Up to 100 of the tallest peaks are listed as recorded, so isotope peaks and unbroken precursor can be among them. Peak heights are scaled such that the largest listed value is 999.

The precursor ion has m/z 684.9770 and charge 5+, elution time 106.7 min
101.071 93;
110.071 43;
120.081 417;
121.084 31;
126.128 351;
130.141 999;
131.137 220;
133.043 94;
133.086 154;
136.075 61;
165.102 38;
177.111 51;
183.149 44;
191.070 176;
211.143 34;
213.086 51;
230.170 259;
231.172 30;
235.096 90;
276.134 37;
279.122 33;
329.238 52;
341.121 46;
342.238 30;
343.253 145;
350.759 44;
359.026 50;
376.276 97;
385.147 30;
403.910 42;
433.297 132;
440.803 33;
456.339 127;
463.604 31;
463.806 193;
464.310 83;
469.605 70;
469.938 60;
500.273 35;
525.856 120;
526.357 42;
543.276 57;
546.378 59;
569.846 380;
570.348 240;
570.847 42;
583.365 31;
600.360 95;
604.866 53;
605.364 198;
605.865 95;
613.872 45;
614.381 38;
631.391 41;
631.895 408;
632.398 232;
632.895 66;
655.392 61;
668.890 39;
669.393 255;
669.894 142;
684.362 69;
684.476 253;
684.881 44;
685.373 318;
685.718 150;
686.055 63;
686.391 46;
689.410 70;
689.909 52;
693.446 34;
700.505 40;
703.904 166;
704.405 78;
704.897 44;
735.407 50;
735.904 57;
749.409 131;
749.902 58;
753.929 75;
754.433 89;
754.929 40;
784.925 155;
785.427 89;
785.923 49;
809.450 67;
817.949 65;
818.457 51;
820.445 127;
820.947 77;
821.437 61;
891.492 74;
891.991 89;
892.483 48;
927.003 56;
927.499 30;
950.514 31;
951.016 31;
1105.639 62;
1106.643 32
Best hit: [TMT6plex]-LK[TMT6plex]PEPDAQC[Carbamidomethyl]AAFQEDPDK[TMT6plex]FLGK[TMT6plex]
Confidence: 99%
PTMs: a TMT 6/10/11-plex tag on the N-terminus, a TMT 6/10/11-plex tag on K2, carbamidomethylation on C9, a TMT 6/10/11-plex tag on K18 and a TMT 6/10/11-plex tag on K22
Formula: C143[13C]16H250N32[15N]4O44S
Explained intensity: 69%
Bonds covered: 18 of 21
Residues whose order the peaks leave open: P3-E4, P5-D6, F12-Q13
Explained peaks:
101.071 immonium Q
120.081 immonium F
121.084 immonium F iso1
126.128 reporter ion
130.141 reporter ion
131.137 reporter ion
133.043 immonium C(cam)
213.086 int. PD
230.170 tag ion
231.172 tag ion iso1
276.134 int. FQ
343.253 b1
350.759 b2^2
376.276 y1
433.297 y2
463.806 b4^2
464.310 b4^2 iso1
525.856 y5^2
526.357 y5^2 iso1
546.378 y3
569.846 b6^2
570.348 b6^2 iso1
570.847 b6^2 iso2
583.365 y6^2
605.364 b7^2
605.865 b7^2 iso1
631.895 y7^2
632.398 y7^2 iso1
632.895 y7^2 iso2
669.393 b8^2
669.894 b8^2 iso1
685.373 int. DPDK[TMT6plex]
689.410 y8^2
689.909 y8^2 iso1
693.446 y4
700.505 b2
749.409 b9^2
753.929 y9^2
754.433 y9^2 iso1
754.929 y9^2 iso2
784.925 b10^2
785.427 b10^2 iso1
785.923 b10^2 iso2
809.450 y10-NH3^2
820.445 b11^2
820.947 b11^2 iso1
891.492 y11^2
891.991 y11^2 iso1
927.003 y12^2
927.499 y12^2 iso1

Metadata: Origin (species): Equus caballus. The sample: material: saliva; mixed conditions: acute abdominal disease and healthy horses with pooled internal standard. Digestion: trypsin. Run on Q Exactive Plus.